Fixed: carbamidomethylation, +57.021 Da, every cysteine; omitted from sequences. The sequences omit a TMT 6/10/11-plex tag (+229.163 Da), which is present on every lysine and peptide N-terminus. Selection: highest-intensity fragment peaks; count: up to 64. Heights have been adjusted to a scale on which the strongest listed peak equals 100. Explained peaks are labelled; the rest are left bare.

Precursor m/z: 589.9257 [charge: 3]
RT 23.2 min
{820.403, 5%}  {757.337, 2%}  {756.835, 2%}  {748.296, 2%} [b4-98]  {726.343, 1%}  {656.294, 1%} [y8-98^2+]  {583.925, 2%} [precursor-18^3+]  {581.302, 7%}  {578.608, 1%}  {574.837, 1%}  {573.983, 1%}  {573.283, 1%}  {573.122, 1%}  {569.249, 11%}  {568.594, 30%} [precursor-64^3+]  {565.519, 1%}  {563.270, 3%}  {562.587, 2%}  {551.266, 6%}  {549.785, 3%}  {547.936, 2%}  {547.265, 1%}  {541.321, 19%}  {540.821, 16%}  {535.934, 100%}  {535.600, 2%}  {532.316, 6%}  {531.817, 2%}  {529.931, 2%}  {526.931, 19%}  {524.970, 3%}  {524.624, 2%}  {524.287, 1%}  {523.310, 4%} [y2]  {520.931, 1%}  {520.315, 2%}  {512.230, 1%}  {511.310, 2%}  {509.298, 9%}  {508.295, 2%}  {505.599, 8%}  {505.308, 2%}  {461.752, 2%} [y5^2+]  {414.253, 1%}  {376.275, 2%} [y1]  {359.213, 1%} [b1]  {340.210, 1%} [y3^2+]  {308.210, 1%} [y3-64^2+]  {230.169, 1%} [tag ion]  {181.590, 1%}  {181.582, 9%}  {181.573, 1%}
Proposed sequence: ECCS(ph)NERM(ox)K [very likely]
Modified residues: phosphorylation on S4 and oxidation on M8
Chemical formula: C60[13C]8H117N18[15N]2O26PS3
Error: -0.2 ppm
Bond coverage: 5 of 8
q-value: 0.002
Protein match: Phosphatidylinositol 4-phosphate 5-kinase (PIP5K, Q8I239)
Residues: 811-819
Precursor neutral mass: 1766.755 Da

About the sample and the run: Material from Plasmodium falciparum 3D7 was analysed. Sample details: strain: 3D7 DiCre PP7-HA:loxP; material: schizonts (saponin-lysed parasite pellet); medium: RPMI 1640 with Albumax II in human erythrocytes; extract: SMOAC phosphopeptide enrichment, basic reversed-phase fractionation; tmt channels: vehicle (DMSO) vs rapamycin-induced PP7 disruption, 5 each; fraction: fraction 4. For digestion, trypsin was used. Fragmentation: CID; instrument: Orbitrap Eclipse.